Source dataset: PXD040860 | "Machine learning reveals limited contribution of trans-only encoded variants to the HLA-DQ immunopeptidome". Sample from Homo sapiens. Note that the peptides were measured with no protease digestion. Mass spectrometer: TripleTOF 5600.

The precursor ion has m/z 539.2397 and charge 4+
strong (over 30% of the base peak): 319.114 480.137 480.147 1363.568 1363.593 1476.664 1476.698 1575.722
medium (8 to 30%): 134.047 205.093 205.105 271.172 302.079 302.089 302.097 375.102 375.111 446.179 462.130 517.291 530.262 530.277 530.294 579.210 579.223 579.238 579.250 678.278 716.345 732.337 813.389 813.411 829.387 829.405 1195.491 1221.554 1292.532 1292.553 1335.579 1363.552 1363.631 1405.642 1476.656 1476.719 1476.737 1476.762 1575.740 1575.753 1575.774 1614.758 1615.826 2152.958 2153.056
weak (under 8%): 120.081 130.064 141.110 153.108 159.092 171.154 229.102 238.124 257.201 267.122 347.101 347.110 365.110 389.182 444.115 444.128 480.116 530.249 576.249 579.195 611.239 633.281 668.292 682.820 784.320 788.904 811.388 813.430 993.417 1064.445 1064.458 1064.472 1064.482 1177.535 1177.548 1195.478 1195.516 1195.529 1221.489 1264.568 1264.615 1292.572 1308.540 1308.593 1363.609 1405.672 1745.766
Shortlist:
1. WSGSASRNHHGSAQEQSRDG, 90%
PTMs: none | Chemical formula: C85H128N34O33 | Precursor error: -4.0 ppm | Cleavages seen: 6 of 19 | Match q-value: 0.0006 | Residues whose order the peaks leave open: W1-S6, H9-G11, Q14-G20
Fragment annotation:
159.092: imm(W)
576.249: b6+
668.292: b13++
732.337: b7+
1177.535: b11+
1264.568: b12+
1308.593: y12+
1335.579: b13+